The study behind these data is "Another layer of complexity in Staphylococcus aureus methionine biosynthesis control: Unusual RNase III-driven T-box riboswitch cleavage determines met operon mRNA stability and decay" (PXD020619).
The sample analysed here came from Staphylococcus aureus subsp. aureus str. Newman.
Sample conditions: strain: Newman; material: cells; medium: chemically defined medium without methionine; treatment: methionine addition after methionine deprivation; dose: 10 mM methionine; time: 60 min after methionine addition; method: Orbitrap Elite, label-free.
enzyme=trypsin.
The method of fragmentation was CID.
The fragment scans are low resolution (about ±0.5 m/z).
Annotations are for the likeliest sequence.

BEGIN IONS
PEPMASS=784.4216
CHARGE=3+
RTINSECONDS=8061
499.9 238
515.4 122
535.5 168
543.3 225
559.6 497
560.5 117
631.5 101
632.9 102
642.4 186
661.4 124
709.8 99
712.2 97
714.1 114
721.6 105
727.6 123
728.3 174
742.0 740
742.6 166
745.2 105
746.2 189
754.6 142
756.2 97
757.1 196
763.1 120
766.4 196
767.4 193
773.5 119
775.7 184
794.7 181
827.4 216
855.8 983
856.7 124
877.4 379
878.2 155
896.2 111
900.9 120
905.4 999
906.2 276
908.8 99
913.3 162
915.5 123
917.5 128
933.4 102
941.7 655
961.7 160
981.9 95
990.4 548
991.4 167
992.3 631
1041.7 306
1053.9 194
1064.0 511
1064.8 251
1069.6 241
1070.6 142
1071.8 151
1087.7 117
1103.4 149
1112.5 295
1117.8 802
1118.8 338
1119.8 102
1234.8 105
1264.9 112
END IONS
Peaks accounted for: 543.3 (b5), 559.6 (y9++), 631.5 (y5), 632.9 (y10++), 642.4 (b6), 742.0 (y20+++), 855.8 (y15++), 905.4 (y16++), 915.5 (b9), 961.7 (y17++), 990.4 (y18++), 1053.9 (b19++), 1064.0 (y19++), 1087.7 (b11), 1103.4 (b20++ or y20-H2O++), 1112.5 (y20++), 1117.8 (y9), 1118.8 (y9 iso1)
Candidate: (cam)-APFGIVGSETAFPLLYTHFVK, 0.75; alternatively another sequence or form, 0.25
Measured neutral mass: 2350.243 Da